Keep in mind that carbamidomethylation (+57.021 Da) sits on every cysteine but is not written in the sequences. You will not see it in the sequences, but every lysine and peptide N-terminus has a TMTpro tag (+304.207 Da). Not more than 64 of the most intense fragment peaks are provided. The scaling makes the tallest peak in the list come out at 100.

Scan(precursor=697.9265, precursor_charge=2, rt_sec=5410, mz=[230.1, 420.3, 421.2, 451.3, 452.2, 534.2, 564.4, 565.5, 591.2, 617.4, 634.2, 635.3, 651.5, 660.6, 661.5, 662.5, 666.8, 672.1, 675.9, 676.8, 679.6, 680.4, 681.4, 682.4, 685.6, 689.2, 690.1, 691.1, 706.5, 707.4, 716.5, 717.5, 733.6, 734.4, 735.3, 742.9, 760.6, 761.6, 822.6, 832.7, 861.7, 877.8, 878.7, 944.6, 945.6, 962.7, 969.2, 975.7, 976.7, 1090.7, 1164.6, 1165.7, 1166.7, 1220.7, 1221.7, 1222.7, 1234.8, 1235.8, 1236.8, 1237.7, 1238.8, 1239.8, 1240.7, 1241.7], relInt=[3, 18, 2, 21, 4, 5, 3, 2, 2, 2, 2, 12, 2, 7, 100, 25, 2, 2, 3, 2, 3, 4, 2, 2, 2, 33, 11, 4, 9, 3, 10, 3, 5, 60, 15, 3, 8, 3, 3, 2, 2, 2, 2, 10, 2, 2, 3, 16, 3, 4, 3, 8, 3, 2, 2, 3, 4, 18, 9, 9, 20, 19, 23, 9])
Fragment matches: 661.5 -> y3, 734.4 -> b4, 689.2 -> parent-H2O^2+, 662.5 -> y3 13C, 451.3 -> y1, 420.3 -> b1, 975.7 -> y6, 735.3 -> b4 13C, 635.3 -> b3, 716.5 -> b4-H2O, 944.6 -> b6, 706.5 -> a4, 760.6 -> y4, 534.2 -> b2, 452.2 -> y1 13C, 976.7 -> y6 13C, 564.4 -> y2, 761.6 -> y4 13C, 861.7 -> y5, 617.4 -> b3-H2O, 945.6 -> b6 13C, 421.2 -> b1 13C
Leading candidate: DNTVPLK [0.99]
PTMs: only the fixed ones | Theoretical neutral mass: 1393.8426 Da | Mass error: -3.0 ppm | Intensity explained: 63% | Backbone bonds with an ion: 6 of 6 | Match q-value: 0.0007 | Precursor neutral mass: 1393.838 Da | Residues the ladder does not order: none

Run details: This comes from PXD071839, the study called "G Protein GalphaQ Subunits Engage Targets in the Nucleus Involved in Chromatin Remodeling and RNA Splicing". Species sampled: Homo sapiens. Biotin labeling (500 µM, 1 h), streptavidin pulldown, on-bead trypsin digestion, TMT10plex labeling, high-pH reversed-phase fractionation into 8 fractions; nano-LC C18 on Orbitrap Fusion with multinotch SPS-MS3; Proteome Discoverer 2.4. Sample details: strain: HEK293A; material: cells; extract: streptavidin pulldown of biotinylated proteins; multiplexed conditions: Galphaq(Q209L)-TurboID, Galphaq(wild type)-TurboID, TurboID-CaaX control. Enzyme: trypsin. Peptides were fragmented with CID and the spectra were recorded on Orbitrap Fusion. MS2 resolution: low (0.5 m/z tolerance).